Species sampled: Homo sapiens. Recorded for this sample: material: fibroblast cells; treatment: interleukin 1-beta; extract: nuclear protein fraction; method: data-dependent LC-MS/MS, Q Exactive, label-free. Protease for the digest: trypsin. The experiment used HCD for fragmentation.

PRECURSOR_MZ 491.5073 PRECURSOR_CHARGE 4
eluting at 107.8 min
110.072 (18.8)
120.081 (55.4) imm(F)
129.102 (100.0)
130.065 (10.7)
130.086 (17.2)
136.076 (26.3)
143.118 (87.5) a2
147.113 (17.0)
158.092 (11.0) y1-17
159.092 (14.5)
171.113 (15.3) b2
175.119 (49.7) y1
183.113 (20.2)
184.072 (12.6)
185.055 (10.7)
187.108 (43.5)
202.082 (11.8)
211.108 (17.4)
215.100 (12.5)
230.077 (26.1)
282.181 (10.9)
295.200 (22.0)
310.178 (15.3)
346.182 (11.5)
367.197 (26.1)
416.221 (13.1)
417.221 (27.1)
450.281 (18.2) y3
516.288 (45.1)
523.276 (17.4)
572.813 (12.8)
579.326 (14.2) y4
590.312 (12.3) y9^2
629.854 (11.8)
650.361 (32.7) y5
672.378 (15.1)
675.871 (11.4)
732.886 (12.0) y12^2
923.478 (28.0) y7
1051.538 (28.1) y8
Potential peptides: {"AVNDVN[Deamidated]GLKQC[Carbamidomethyl]LAEFKR": 0.98}
Chemical formula: C84H139N25O27S
Explained intensity: 38%
Bonds covered: 9 of 16
From protein: Probable rRNA-processing protein EBP2 (EBNA1BP2, Q99848)
Position in protein: 46-62
Residues the ladder does not order: A1-V2, N3-V5, N6-L8, C11-L12, F15-K16